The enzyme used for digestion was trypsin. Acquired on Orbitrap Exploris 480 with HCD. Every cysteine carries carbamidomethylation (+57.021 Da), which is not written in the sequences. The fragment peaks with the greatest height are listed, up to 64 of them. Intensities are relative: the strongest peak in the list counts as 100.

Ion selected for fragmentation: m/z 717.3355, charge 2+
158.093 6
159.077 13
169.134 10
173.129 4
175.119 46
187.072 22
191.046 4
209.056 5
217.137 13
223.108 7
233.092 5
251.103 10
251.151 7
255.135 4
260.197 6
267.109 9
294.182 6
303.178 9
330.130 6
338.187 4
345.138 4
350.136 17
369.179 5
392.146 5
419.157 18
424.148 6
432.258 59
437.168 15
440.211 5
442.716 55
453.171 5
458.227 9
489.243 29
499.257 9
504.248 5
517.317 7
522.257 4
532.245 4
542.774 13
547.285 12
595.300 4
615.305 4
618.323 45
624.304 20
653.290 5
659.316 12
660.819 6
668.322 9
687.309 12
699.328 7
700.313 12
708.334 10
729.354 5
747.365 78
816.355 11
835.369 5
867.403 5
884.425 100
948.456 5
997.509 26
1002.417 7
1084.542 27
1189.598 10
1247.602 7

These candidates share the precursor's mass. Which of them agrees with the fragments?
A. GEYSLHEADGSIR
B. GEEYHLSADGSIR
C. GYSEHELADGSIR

Option A.

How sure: 99%
Fragment assignments: y1-NH3 at 158.093, a2 at 159.077, y1 at 175.119, b2 at 187.072, internal YS-CO at 223.108, internal YS-H2O at 233.092, internal YS at 251.103, internal LH at 251.151, internal HE at 267.109, b3 at 350.136, b4-H2O at 419.157, y4 at 432.258, b4 at 437.168, y8^2 at 442.716, internal HEAD at 453.171, y9^2 at 499.257, b5-H2O at 532.245, y10^2 at 542.774, y5 at 547.285, y11-H2O^2 at 615.305, y6 at 618.323, y11^2 at 624.304, a6 at 659.316, b6 at 687.309, prec-H2O^2 at 708.334, y7-H2O at 729.354, y7 at 747.365, b7 at 816.355, y8-NH3 at 867.403, y8 at 884.425, y9 at 997.509, b9 at 1002.417, y10 at 1084.542, y11 at 1247.602